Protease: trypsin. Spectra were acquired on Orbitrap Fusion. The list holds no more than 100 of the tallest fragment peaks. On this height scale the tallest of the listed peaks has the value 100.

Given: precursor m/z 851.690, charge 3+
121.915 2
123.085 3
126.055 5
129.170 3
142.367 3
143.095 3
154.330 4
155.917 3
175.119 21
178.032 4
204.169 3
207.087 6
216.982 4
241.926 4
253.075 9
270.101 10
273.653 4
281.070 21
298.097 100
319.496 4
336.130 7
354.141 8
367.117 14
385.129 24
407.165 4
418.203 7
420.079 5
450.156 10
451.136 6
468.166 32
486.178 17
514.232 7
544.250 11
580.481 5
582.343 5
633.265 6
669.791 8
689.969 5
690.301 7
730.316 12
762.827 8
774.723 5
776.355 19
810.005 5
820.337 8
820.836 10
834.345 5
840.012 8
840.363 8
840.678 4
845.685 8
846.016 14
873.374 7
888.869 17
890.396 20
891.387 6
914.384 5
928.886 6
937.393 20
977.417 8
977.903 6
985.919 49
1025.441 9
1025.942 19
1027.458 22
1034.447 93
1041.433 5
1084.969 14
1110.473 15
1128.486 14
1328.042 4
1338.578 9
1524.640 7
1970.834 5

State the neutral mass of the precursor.
Result 2552.048 Da; calc: (m/z − 1.00728) × 3.

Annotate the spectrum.
b(2) = 298.10 | y(19) 2+ = 1034.45 | y(18) 2+ = 985.92 | b(4)-H2O = 468.17 | b(3) = 385.13 | y(9) = 1027.46 | y(1) = 175.12 | y(8) = 890.40 | y(17) 2+ = 937.39 | y(19)-NH3 2+ = 1025.94 | y(7) = 776.36 | y(16) 2+ = 888.87 | b(4) = 486.18 | y(21) 2+ = 1128.49 | parent-NH3 3+ = 846.02 | b(3)-H2O = 367.12 | y(20) 2+ = 1084.97 | int(PPPHD) = 544.25 | a(2) = 270.10 | y(15) 2+ M+1 = 820.84 | y(19)-H2O 2+ = 1025.44 | y(12) = 1338.58 | parent-H2O 3+ = 845.69 | y(12) 2+ = 669.79 | y(14) 2+ = 762.83 | y(15) 2+ = 820.34 | y(14) = 1524.64 | y(3) = 418.20 | y(8)-NH3 = 873.37 | y(9) 2+ = 514.23 | int(PPHDAD) = 633.27 | y(17)-NH3 2+ = 928.89 | y(18) = 1970.83

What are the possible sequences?
C(+57.02)HSTPPPHDADSSHHNGTAEQDR
How sure: very strong

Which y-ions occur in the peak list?
y1, y3, y7, y8, y9, y12, y14, y15, y16, y17, y18, y19, y20 and y21.